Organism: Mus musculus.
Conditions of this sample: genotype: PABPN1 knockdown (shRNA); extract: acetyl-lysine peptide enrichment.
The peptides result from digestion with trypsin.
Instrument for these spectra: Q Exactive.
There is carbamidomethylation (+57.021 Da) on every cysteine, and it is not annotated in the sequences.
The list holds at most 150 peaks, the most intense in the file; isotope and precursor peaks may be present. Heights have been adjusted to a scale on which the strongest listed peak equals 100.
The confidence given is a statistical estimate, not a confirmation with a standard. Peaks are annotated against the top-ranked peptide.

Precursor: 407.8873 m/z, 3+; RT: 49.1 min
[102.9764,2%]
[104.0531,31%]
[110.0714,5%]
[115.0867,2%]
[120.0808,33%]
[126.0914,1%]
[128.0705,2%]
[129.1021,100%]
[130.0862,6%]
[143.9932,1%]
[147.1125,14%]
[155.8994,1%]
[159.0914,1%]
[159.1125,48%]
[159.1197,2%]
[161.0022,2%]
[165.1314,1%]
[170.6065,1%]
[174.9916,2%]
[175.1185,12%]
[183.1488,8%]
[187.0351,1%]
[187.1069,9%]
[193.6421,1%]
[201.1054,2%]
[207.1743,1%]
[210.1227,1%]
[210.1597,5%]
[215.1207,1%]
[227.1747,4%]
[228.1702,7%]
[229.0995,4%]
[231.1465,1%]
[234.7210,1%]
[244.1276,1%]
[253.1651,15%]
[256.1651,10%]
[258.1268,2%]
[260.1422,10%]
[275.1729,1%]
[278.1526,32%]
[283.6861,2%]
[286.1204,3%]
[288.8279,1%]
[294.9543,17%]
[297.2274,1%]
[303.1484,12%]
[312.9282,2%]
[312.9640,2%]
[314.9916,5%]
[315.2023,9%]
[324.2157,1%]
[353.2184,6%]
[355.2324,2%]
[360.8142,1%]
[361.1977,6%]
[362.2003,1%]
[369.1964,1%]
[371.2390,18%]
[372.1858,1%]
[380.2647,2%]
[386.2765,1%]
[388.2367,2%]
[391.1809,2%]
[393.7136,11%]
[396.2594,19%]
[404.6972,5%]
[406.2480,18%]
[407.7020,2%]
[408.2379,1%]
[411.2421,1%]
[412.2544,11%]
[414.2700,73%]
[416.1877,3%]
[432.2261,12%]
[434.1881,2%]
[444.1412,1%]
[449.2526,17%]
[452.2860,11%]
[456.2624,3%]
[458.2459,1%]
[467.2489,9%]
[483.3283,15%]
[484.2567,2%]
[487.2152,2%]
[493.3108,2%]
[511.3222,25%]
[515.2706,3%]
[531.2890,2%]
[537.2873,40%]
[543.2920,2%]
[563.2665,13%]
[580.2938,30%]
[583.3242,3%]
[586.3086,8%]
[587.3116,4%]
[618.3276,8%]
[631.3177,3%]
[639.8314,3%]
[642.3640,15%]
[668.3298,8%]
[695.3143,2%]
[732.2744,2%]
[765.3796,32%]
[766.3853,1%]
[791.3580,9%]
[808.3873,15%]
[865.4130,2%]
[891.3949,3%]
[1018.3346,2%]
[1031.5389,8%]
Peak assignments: 147.1125 y1 +K, 278.1526 y2 +M, 449.2526 y3 +K(carb), 580.2938 y4 +M, 808.3873 y6 +PM, 404.6972 y6^2, 187.1069 b2 +SV, 315.2023 b3 +K, 414.2700 b4 +V, 511.3222 b5 +P, 256.1651 b5^2, 642.3640 b6 +M, 129.1021 y1-18, 130.0862 y1-17, 260.1422 y2-18, 432.2261 y3-17, 563.2665 y4-17, 791.3580 y6-17, 396.2594 b4-18, 493.3108 b5-18, 159.1125 a2, 386.2765 a4, 483.3283 a5, 201.1054 int PM-28, 228.1702 int VK, 229.0995 int PM, 303.1484 int MK(carb), 434.1881 int MMK(carb), 456.2624 int KVPM, 104.0531 immonium M
Best match: SVKVPMMK(carb)MK (prob. 90%)
Modified residues: carbamylation on K8
Elemental formula: C52H96N14O13S3
Calculated mass: 1220.6443 Da
Mass error: -3.5 ppm
Bond coverage: 8 of 9
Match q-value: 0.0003
Neutral mass: 1220.640 Da
Order taken from the database: S1-V2